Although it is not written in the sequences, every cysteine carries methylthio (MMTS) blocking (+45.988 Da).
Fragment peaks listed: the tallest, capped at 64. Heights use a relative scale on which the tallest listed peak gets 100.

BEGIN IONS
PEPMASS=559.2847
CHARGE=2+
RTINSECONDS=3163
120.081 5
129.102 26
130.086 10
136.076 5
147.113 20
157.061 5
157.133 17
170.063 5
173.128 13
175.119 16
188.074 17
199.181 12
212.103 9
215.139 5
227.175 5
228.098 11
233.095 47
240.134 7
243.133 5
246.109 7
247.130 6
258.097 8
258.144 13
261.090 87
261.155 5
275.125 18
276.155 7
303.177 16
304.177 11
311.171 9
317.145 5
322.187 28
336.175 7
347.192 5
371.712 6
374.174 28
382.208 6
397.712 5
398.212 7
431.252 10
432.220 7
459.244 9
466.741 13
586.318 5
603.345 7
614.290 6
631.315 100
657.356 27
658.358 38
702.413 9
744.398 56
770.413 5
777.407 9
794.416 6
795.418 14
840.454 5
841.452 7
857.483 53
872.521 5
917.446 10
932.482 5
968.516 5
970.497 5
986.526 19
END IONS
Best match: MELIAQEQR
Confidence: 99%
Formula: C46H80N14O16S
Calculated mass: 1116.5597 Da
Cleavages seen: 7 of 8
Organism: Marchantia polymorpha
Order not shown by the fragments: A5-Q6
Labelled peaks:
175.119 y1
199.181 internal LI-28
215.139 internal EL-28
227.175 internal LI
233.095 a2
243.133 internal EL
261.090 b2
303.177 y2
374.174 b3
432.220 y3
614.290 y5-17
631.315 y5
744.398 y6
840.454 y7-17
857.483 y7
968.516 y8-18
986.526 y8

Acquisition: The sample under study is from Marchantia polymorpha. The protein sample was treated with trypsin for digestion. Data were collected with HCD fragmentation on Orbitrap Exploris 480.